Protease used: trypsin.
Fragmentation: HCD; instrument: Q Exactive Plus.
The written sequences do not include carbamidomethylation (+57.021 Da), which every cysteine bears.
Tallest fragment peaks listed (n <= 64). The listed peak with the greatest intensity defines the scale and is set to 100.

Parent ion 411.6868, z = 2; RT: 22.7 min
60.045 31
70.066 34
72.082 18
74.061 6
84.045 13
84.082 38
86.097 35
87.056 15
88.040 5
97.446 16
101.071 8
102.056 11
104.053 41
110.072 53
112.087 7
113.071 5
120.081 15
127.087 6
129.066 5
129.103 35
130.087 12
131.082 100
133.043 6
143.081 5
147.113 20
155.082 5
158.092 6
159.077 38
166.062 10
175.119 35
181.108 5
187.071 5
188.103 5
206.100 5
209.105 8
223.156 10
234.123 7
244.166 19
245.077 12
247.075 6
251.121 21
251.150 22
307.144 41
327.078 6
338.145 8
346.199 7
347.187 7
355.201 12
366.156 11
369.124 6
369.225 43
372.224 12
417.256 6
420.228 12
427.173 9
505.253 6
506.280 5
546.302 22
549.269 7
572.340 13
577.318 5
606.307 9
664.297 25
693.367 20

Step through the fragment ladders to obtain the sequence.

Taking the precursor at m/z 411.6868 with its charge of 2+, we get a neutral mass of 821.359 Da.

The y series goes from the C-terminus, and its starting value is water plus a proton (19.018):
y1 147.113: +128.095 = K
y2 307.144: +160.031 = C(+57.02)
y3 420.228: +113.084 = L/I
y4 549.269: +129.041 = E
y5 664.297: +115.028 = D
Last y ion to whole peptide (MH+): 158.07 = perhaps A + S, or G + T (order unknown)

Putting the steps together: [158.07 Da]DELCK. This is not a full sequence. Leu and Ile weigh the same, so both are written L.

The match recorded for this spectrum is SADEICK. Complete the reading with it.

158.07: SA, 158.069 by calculation
The peptide's calculated mass is 821.359 Da.

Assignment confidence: confident
Fragment ions: a1 60.045 | E-H2O immonium 84.045 | K-NH3 immonium 84.082 | L/I immonium 86.097 | D immonium 88.040 | E immonium 102.056 | y1-H2O 129.103 | y1-NH3 130.087 | a2 131.082 | C(cam) immonium 133.043 | y1 147.113 | b2 159.077 | y2 307.144 | y3 420.228 | y4 549.269 | y5 664.297